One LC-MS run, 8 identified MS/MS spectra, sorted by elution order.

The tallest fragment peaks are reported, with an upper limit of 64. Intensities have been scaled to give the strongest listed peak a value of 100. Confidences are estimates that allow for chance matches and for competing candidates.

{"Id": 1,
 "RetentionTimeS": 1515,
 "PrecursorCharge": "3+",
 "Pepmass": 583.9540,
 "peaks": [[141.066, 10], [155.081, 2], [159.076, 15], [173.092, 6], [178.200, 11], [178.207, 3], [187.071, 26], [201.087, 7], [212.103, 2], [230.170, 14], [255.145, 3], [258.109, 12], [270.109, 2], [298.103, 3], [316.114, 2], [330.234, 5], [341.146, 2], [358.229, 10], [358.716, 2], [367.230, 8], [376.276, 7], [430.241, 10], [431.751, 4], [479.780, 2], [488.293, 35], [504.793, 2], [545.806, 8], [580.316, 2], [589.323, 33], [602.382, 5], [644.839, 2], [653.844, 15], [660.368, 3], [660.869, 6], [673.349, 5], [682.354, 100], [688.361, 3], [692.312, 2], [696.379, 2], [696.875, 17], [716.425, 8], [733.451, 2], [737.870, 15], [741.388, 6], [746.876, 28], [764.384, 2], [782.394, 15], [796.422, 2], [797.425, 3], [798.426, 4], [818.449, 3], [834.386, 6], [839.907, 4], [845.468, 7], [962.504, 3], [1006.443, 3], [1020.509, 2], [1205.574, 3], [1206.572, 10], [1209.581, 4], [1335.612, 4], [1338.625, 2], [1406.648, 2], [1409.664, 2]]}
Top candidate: ADAEGESDLENSRK(+229.16) (confidence 0.99)
Molecular formula: C67[13C]4H117N20[15N]O30
Monoisotopic mass: 1748.8380 Da
Mass error: +1.3 ppm
Order taken from the database: N11-R13
Fragment annotation:
* 376.28 = y1
* 733.45 = y4
* 367.23 = y4++
* 431.75 = y5++
* 488.29 = y6++
* 545.81 = y7++
* 589.32 = y8++
* 653.84 = y9++
* 682.35 = y10++
* 746.88 = y11++
* 782.39 = y12++
* 839.91 = y13++
* 187.07 = b2
* 258.11 = b3
* 602.38 = y3-NH3
* 716.43 = y4-NH3
* 358.72 = y4-NH3++
* 845.47 = y5-NH3
* 479.78 = y6-NH3++
* 580.32 = y8-H2O++
* 644.84 = y9-H2O++
* 673.35 = y10-H2O++
* 737.87 = y11-H2O++
* 159.08 = a2
* 173.09 = internal AE-CO
* 201.09 = internal AE
* 298.10 = internal DAE-H2O
* 316.11 = internal DAE
* 230.17 = tag ion

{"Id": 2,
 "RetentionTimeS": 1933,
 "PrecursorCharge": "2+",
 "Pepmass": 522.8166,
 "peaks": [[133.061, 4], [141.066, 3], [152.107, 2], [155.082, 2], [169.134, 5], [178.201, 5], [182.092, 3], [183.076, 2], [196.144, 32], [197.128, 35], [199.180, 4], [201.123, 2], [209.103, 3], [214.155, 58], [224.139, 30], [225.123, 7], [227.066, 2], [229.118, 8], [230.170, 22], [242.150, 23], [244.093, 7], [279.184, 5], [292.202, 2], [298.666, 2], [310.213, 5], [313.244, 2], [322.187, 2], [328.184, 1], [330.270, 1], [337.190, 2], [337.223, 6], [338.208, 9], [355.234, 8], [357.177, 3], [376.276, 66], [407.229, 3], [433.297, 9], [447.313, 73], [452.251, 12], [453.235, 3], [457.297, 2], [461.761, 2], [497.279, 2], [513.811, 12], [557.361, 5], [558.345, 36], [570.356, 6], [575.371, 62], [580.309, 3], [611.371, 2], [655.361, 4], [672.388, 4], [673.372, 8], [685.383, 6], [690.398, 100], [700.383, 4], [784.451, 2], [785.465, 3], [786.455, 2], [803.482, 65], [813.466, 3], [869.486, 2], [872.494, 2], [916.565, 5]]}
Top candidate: QLIDQAK(+229.16) (confidence 0.99)
Molecular formula: C43[13C]4H82N11[15N]O14
Monoisotopic mass: 1043.6178 Da
Mass error: +0.8 ppm
Order taken from the database: none
Fragment annotation:
* 376.28 = y1
* 447.31 = y2
* 575.37 = y3
* 690.40 = y4
* 803.48 = y5
* 916.57 = y6
* 242.15 = b2
* 355.23 = b3
* 557.36 = y3-H2O
* 558.35 = y3-NH3
* 672.39 = y4-H2O
* 673.37 = y4-NH3
* 337.19 = y4-NH3++
* 785.47 = y5-H2O
* 786.46 = y5-NH3
* 224.14 = b2-H2O
* 225.12 = b2-NH3
* 337.22 = b3-H2O
* 338.21 = b3-NH3
* 452.25 = b4-H2O
* 453.24 = b4-NH3
* 580.31 = b5-H2O
* 214.16 = a2
* 513.81 = precursor-H2O++
* 201.12 = internal ID-CO
* 229.12 = internal ID
* 244.09 = internal DQ
* 357.18 = internal IDQ
* 230.17 = tag ion

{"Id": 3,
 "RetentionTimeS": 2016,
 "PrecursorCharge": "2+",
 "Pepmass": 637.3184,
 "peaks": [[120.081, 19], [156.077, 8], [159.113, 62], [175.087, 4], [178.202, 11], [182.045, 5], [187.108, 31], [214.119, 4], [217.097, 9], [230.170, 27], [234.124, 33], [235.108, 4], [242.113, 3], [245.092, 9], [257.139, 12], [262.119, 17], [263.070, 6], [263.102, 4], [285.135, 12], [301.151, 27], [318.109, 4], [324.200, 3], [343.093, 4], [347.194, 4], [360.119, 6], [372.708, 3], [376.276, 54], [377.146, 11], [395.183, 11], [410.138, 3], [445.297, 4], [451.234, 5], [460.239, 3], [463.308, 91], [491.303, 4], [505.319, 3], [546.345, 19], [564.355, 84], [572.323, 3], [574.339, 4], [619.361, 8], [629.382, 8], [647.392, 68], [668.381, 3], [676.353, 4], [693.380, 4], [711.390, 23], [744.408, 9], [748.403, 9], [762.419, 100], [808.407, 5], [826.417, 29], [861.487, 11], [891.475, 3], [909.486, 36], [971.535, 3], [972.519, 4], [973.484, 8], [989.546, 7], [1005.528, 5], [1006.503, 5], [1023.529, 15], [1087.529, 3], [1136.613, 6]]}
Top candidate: SVNFDM(+15.99)TSK(+229.16) (confidence 0.99)
Molecular formula: C51[13C]4H89N12[15N]O19S
Monoisotopic mass: 1272.6223 Da
Mass error: -0.0 ppm
Order taken from the database: S1-V2
Fragment annotation:
* 376.28 = y1
* 463.31 = y2
* 564.36 = y3
* 711.39 = y4
* 826.42 = y5
* 973.48 = y6
* 1087.53 = y7
* 187.11 = b2
* 301.15 = b3
* 445.30 = y2-H2O
* 546.35 = y3-H2O
* 647.39 = y4-CH4SO
* 693.38 = y4-H2O
* 347.19 = y4-H2O++
* 762.42 = y5-CH4SO
* 808.41 = y5-H2O
* 909.49 = y6-CH4SO
* 1023.53 = y7-CH4SO
* 159.11 = a2
* 214.12 = internal VN
* 234.12 = internal NF-CO
* 235.11 = internal FD-CO
* 262.12 = internal NF
* 263.07 = internal DM(+15.99)
* 263.10 = internal FD
* 377.15 = internal NFD
* 410.14 = internal FDM(+15.99)
* 120.08 = immonium F
* 230.17 = tag ion

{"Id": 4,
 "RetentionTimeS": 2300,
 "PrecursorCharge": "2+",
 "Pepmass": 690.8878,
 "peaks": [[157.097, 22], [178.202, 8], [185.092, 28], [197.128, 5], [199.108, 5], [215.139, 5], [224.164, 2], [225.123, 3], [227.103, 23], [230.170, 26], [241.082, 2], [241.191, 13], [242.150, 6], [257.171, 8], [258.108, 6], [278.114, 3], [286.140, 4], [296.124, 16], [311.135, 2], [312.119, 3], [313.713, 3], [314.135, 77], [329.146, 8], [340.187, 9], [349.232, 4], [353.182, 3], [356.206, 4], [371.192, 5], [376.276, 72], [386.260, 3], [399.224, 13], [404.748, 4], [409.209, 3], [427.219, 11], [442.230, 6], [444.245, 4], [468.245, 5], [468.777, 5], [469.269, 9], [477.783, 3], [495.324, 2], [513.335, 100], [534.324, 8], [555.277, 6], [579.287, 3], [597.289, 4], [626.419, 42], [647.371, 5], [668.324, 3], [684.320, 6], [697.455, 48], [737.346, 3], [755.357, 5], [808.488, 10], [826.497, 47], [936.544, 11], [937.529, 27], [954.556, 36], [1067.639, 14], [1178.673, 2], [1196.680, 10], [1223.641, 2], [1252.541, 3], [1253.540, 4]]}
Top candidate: SPEIQEALHK(+229.16) (confidence 0.99)
Molecular formula: C58[13C]4H102N15[15N]O19
Monoisotopic mass: 1379.7612 Da
Mass error: -0.1 ppm
Order taken from the database: none
Fragment annotation:
* 376.28 = y1
* 513.34 = y2
* 626.42 = y3
* 697.46 = y4
* 826.50 = y5
* 954.56 = y6
* 477.78 = y6++
* 1067.64 = y7
* 534.32 = y7++
* 1196.68 = y8
* 647.37 = y9++
* 185.09 = b2
* 314.14 = b3
* 427.22 = b4
* 555.28 = b5
* 684.32 = b6
* 755.36 = b7
* 495.32 = y2-H2O
* 808.49 = y5-H2O
* 404.75 = y5-H2O++
* 936.54 = y6-H2O
* 937.53 = y6-NH3
* 468.78 = y6-H2O++
* 469.27 = y6-NH3++
* 1178.67 = y8-H2O
* 296.12 = b3-H2O
* 409.21 = b4-H2O
* 737.35 = b7-H2O
* 157.10 = a2
* 286.14 = a3
* 399.22 = a4
* 199.11 = internal PE-CO
* 227.10 = internal PE
* 242.15 = internal IQ
* 258.11 = internal QE
* 311.14 = internal QEA-H2O
* 329.15 = internal QEA
* 340.19 = internal PEI
* 353.18 = internal EIQ-H2O
* 371.19 = internal EIQ
* 442.23 = internal IQEA
* 468.25 = internal PEIQ
* 597.29 = internal PEIQE
* 668.32 = internal PEIQEA
* 230.17 = tag ion

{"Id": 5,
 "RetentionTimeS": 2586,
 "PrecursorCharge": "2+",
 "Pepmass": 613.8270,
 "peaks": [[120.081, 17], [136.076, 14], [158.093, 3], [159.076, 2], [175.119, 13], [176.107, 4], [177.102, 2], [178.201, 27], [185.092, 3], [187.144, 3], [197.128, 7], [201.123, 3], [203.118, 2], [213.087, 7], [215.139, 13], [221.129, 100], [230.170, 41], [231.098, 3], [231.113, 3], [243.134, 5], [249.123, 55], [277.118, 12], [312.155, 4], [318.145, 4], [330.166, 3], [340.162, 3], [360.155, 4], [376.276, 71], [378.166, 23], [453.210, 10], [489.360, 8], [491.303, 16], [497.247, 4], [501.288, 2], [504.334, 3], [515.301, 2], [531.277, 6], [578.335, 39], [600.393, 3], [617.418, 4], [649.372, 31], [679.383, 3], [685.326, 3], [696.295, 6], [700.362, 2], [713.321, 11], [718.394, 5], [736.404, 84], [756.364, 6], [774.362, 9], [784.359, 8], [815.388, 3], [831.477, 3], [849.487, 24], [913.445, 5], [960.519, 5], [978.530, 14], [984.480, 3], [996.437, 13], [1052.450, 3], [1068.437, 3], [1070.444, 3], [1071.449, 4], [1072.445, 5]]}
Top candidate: TFEISASDK(+229.16) (confidence 0.99)
Molecular formula: C51[13C]4H88N11[15N]O19
Monoisotopic mass: 1225.6393 Da
Mass error: +0.1 ppm
Order taken from the database: T1-F2
Fragment annotation:
* 376.28 = y1
* 491.30 = y2
* 578.34 = y3
* 649.37 = y4
* 736.40 = y5
* 849.49 = y6
* 978.53 = y7
* 249.12 = b2
* 378.17 = b3
* 718.39 = y5-H2O
* 831.48 = y6-H2O
* 960.52 = y7-H2O
* 231.11 = b2-H2O
* 360.16 = b3-H2O
* 221.13 = a2
* 159.08 = internal SA
* 201.12 = internal IS
* 215.14 = internal EI-CO
* 243.13 = internal EI
* 277.12 = internal FE
* 312.16 = internal EIS-H2O
* 330.17 = internal EIS
* 120.08 = immonium F
* 230.17 = tag ion

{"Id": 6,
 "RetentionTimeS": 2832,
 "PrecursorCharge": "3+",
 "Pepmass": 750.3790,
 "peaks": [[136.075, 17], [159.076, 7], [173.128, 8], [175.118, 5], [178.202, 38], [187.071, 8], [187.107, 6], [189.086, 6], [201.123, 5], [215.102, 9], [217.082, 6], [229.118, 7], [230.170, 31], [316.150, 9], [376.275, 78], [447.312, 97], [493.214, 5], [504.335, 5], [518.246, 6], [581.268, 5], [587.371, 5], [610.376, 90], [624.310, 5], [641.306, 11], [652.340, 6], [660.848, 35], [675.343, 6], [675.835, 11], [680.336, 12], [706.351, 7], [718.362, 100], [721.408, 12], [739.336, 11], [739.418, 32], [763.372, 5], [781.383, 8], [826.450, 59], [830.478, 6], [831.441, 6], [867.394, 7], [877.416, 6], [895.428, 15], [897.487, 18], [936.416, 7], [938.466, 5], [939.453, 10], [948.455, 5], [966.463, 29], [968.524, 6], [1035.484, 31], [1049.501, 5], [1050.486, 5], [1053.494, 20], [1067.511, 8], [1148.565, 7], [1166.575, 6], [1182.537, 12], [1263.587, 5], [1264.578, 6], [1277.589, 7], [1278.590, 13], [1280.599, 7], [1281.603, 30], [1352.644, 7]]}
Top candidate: VDQSLHTNASLDAASEYAK(+229.16) (confidence 0.99)
Molecular formula: C93[13C]4H154N25[15N]O35
Monoisotopic mass: 2248.1174 Da
Mass error: -1.0 ppm
Order taken from the database: V1-D2, Q3-H6
Fragment annotation:
* 376.28 = y1
* 447.31 = y2
* 610.38 = y3
* 739.42 = y4
* 826.45 = y5
* 897.49 = y6
* 968.52 = y7
* 215.10 = b2
* 680.34 = b6
* 781.38 = b7
* 895.43 = b8
* 966.46 = b9
* 1053.49 = b10
* 1166.58 = b11
* 1281.60 = b12
* 641.31 = b12++
* 1352.64 = b13
* 721.41 = y4-H2O
* 763.37 = b7-H2O
* 877.42 = b8-H2O
* 948.46 = b9-H2O
* 1035.48 = b10-H2O
* 518.25 = b10-H2O++
* 1148.57 = b11-H2O
* 1263.59 = b12-H2O
* 1264.58 = b12-NH3
* 187.11 = a2
* 652.34 = a6
* 938.47 = a9
* 159.08 = internal AS
* 173.13 = internal SL-CO
* 187.07 = internal DA
* 189.09 = internal SE-CO
* 201.12 = internal SL
* 217.08 = internal SE
* 229.12 = internal LD
* 316.15 = internal SLD
* 136.08 = immonium Y
* 230.17 = tag ion

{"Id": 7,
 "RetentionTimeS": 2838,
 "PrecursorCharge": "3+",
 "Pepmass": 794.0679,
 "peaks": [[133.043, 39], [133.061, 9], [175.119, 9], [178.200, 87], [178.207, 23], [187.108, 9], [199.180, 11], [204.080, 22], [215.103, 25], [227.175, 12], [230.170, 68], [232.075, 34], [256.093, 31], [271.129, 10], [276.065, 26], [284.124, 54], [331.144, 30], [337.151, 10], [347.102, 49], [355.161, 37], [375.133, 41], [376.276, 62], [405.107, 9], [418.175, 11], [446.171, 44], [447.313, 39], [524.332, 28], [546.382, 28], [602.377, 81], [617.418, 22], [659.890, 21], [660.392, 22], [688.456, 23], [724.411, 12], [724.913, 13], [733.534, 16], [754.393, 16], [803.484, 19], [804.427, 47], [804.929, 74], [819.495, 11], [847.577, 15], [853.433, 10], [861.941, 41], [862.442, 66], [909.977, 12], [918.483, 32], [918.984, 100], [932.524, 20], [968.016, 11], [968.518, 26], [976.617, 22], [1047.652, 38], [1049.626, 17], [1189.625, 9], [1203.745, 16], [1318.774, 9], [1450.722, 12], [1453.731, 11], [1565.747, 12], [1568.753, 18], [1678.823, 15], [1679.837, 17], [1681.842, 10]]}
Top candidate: VDC(+57.02)AVLDC(+57.02)EDGVAENK(+229.16)K(+229.16) (confidence 0.99)
Molecular formula: C93[13C]8H168N24[15N]2O35S2
Monoisotopic mass: 2379.1816 Da
Mass error: +0.1 ppm
Order taken from the database: V1-D2, G11-V12
Fragment annotation:
* 376.28 = y1
* 733.53 = y2
* 847.58 = y3
* 976.62 = y4
* 1047.65 = y5
* 524.33 = y5++
* 1203.75 = y7
* 602.38 = y7++
* 1318.77 = y8
* 659.89 = y8++
* 724.41 = y9++
* 804.43 = y10++
* 861.94 = y11++
* 918.48 = y12++
* 968.02 = y13++
* 215.10 = b2
* 375.13 = b3
* 446.17 = b4
* 853.43 = y11-NH3++
* 909.98 = y12-NH3++
* 187.11 = a2
* 418.18 = a4
* 331.14 = internal C(+57.02)AV
* 347.10 = internal DC(+57.02)A
* 405.11 = internal DC(+57.02)E
* 133.04 = immonium C(cam)
* 230.17 = tag ion
* 660.39 = y8++ M+1
* 724.91 = y9++ M+1
* 804.93 = y10++ M+1
* 862.44 = y11++ M+1

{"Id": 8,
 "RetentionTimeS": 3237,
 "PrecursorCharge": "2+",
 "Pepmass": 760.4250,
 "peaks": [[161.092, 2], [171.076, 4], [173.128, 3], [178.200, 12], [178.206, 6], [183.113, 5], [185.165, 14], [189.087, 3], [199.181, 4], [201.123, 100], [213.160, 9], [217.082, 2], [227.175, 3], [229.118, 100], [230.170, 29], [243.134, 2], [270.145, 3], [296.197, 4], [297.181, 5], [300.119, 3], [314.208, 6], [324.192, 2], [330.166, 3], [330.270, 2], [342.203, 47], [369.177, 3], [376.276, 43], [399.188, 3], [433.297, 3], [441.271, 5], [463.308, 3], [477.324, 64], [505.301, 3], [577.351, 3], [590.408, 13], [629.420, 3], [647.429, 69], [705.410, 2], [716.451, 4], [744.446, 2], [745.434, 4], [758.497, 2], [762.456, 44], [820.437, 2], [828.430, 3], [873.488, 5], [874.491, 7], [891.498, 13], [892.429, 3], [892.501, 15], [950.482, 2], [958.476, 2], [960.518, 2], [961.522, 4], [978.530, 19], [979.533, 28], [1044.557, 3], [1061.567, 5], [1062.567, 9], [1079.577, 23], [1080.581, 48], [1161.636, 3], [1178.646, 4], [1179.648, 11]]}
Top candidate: DILVTSEDGITK(+229.16) (confidence 0.99)
Molecular formula: C63[13C]4H115N14[15N]O24
Monoisotopic mass: 1518.8344 Da
Mass error: +0.7 ppm
Order taken from the database: D1-I2
Fragment annotation:
* 376.28 = y1
* 477.32 = y2
* 590.41 = y3
* 647.43 = y4
* 762.46 = y5
* 891.50 = y6
* 978.53 = y7
* 1079.58 = y8
* 1178.65 = y9
* 229.12 = b2
* 342.20 = b3
* 441.27 = b4
* 629.42 = y4-H2O
* 744.45 = y5-H2O
* 745.43 = y5-NH3
* 873.49 = y6-H2O
* 960.52 = y7-H2O
* 1061.57 = y8-H2O
* 324.19 = b3-H2O
* 201.12 = a2
* 314.21 = a3
* 161.09 = internal TS-CO
* 171.08 = internal TS-H2O
* 185.17 = internal LV-CO
* 189.09 = internal TS
* 199.18 = internal IL-CO
* 213.16 = internal LV
* 217.08 = internal SE
* 227.18 = internal IL
* 230.17 = tag ion

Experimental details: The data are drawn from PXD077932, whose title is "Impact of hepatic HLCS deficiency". The sample material stems from Mus musculus. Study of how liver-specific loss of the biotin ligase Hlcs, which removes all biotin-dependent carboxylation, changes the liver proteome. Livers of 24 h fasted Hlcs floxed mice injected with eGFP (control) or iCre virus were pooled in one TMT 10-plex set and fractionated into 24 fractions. Recorded for this sample: run type: fraction series; material: liver; genotype: Hlcs floxed; time: 24 h fasted; tmt mix: eGFP-injected control and iCre-injected Hlcs liver knockout; fraction: 12. Proteolytic enzyme: trypsin. Instrument: Orbitrap Fusion Lumos; fragmentation: HCD.